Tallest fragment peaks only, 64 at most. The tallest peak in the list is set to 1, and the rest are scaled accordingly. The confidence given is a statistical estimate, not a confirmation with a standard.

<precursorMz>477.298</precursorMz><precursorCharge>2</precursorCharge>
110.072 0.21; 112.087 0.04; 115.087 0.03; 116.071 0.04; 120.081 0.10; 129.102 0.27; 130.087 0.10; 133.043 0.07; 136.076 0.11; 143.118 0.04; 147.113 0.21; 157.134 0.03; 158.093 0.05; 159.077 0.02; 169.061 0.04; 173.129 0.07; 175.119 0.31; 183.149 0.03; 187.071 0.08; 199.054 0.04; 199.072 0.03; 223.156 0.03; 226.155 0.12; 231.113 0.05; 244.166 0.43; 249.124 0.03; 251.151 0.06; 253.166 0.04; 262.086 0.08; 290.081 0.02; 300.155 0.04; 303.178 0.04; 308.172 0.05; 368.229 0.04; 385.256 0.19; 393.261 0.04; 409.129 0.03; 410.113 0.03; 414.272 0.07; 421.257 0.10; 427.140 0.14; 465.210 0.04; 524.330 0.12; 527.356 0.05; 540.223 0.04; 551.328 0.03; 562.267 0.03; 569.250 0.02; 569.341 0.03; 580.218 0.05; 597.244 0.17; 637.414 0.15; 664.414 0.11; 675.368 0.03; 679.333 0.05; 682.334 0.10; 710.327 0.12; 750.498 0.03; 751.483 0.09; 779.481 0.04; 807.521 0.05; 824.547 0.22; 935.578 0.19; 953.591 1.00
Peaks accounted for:
* 175.119 = y1 +R
* 385.256 = y3 +PI
* 824.547 = y7
* 187.071 = b2 +EG
* 300.155 = b3 +L
* 569.341 = b5 +LR
* 779.481 = b7 +PI
* 158.093 = y1-NH3
* 368.229 = y3-NH3
* 524.330 = y4-NH3
* 637.414 = y5-NH3
* 750.498 = y6-NH3
* 807.521 = y7-NH3
* 169.061 = b2-H2O
* 551.328 = b5-H2O
* 159.077 = a2
* 751.483 = a7
* 953.591 = prec
* 112.087 = immonium R-NH3
Top candidate: EGLLRPIR (98%)
PTMs: none | Elemental formula: C42H76N14O11 | Theoretical neutral mass: 952.5818 Da | Matched intensity: 41%

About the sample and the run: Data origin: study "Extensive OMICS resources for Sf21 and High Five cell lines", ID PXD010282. Species in the dataset: Spodoptera frugiperda and Trichoplusia ni. The proteins underwent trypsin digestion. The peak lists were processed by MaxQuant, which moves fragments of known charge to their 1+ m/z.